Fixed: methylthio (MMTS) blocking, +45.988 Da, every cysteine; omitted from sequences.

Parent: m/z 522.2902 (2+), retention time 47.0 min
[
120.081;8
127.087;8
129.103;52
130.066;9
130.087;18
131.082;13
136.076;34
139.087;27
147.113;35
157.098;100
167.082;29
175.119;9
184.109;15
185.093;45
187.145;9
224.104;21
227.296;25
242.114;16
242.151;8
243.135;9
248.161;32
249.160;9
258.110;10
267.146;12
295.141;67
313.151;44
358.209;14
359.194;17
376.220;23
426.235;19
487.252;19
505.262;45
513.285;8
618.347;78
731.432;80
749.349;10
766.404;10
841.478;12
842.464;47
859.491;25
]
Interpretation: (+26.02)-ASQLLEQTK, 90%
Monoisotopic mass: 1042.5659 Da
Bond coverage: 7 of 8
Precursor neutral mass: 1042.566 Da
Order taken from the database: A1-S2
Peak annotations:
147.113 → y_1
248.161 → y_2
376.220 → y_3
505.262 → y_4
618.347 → y_5
731.432 → y_6
859.491 → y_7
185.093 → b_2
313.151 → b_3
426.235 → b_4
129.103 → y_1-H2O
130.087 → y_1-NH3
358.209 → y_3-H2O
359.194 → y_3-NH3
487.252 → y_4-H2O
841.478 → y_7-H2O
842.464 → y_7-NH3
167.082 → b_2-H2O
295.141 → b_3-H2O
157.098 → a_2
513.285 → precursor-H2O++
242.151 → int QL
243.135 → int LE
258.110 → int EQ

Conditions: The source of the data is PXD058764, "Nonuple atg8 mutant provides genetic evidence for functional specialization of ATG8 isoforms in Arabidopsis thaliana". Sample: Arabidopsis thaliana. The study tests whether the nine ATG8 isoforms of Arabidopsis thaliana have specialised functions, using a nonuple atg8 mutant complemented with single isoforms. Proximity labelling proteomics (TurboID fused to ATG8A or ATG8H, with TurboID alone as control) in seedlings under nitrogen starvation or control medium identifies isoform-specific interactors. Conditions of this sample: strain: Col-0; material: seedlings, 7-day-old; extract: streptavidin pull-down of biotinylated proteins, on-bead trypsin digest. The digest was prepared with trypsin. For these measurements the instrument was Orbitrap Exploris 480 and fragmentation was done by HCD.